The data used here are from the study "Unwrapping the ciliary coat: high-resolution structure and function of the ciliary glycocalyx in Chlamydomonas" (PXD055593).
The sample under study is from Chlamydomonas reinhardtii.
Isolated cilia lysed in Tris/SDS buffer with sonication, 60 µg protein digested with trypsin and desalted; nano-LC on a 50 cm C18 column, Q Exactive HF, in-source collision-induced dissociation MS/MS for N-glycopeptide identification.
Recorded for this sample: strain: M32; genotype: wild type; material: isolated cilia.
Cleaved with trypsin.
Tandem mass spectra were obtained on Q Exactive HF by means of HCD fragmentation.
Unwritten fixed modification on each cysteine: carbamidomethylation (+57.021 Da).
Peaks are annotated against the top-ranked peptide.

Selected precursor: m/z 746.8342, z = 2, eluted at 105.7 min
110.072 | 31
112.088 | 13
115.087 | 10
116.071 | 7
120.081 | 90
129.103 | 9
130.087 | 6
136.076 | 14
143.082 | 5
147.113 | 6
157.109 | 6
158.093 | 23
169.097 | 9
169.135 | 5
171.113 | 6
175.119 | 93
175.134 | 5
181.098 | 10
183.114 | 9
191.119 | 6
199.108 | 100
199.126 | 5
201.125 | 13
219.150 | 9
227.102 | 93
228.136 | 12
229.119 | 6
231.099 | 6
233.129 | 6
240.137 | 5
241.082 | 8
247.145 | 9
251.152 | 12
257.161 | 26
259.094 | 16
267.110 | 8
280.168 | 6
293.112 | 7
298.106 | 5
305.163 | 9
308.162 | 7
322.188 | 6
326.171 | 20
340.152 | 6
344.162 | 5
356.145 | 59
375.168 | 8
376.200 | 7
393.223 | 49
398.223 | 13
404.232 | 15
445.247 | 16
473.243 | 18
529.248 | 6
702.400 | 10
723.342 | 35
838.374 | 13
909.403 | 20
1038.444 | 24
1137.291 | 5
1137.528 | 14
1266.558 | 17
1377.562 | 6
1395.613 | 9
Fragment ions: immonium R-NH3 112.09, immonium F 120.08, y1-H2O 157.11, y1-NH3 158.09, y1 175.12, a2 199.11, EV-CO internal 201.13, b2 227.10, EV internal 229.12, EE-CO internal 231.10, EE-H2O internal 241.08, EE internal 259.09, y2-NH3 305.16, y2 322.19, b3 356.15, y3-NH3 376.20, y3 393.22, y6 723.34, y7 838.37, y8 909.40, y9 1038.44, y10 1137.53, y11 1266.56, y12 1395.61
Peptide candidates:
1. PEEVEADTNDAFR, probability 0.99
Modified residues: none
Elemental formula: C62H93N17O26
Calculated mass: 1491.6478 Da
Mass error: +4.1 ppm
Bond coverage: 10 of 12
Observed mass: 1491.654 Da
Order taken from the database: T8-D10